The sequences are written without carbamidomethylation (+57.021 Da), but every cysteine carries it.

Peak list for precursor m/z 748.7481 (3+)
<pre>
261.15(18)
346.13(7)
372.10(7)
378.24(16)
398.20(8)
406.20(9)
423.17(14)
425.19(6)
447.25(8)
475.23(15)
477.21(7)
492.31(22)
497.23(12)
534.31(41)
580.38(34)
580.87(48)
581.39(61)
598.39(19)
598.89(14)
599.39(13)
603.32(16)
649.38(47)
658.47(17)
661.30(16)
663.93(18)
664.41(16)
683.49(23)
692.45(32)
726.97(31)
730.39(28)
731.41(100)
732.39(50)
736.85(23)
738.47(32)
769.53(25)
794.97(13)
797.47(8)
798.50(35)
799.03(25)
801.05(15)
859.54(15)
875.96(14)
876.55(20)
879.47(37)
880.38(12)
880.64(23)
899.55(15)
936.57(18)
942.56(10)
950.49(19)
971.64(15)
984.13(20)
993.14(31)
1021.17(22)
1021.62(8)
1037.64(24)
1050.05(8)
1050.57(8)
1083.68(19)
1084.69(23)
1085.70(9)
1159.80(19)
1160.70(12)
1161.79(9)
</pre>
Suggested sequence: GIPFLQIPTTLLAMVDSSVGGK
ID confidence: 90%
Precursor mass error: -0.5 ppm
Cleavages seen: 11 of 21
Organism: Acidithiobacillus caldus
Measured neutral mass: 2243.222 Da
Order taken from the database: G1-I2, P3-Q6, P8-L12, M14-V15, S18-V19
Matched peaks: y3+ = 261.15 | b4-NH3+ = 398.20 | y5+ = 447.25 | y6+ = 534.31 | y7+ = 649.38 | b13++ = 683.49 | y15++ = 738.47 | b7+ = 769.53 | y16++ = 794.97 | b15++ = 798.50 | y9+ = 879.47 | y9+ isotope = 880.38 | b17++ = 899.55 | y10+ = 950.49 | b20++ = 1021.17 | y20++ = 1037.64 | b21++ = 1050.05 | b10-H2O+ = 1050.57

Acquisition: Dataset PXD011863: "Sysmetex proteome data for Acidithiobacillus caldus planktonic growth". This sample is of Acidithiobacillus caldus origin. The sample: material: planktonic cells. Protease used: trypsin. Run on LTQ Orbitrap Elite. Low-resolution MS/MS; allow 0.5 m/z on fragment masses.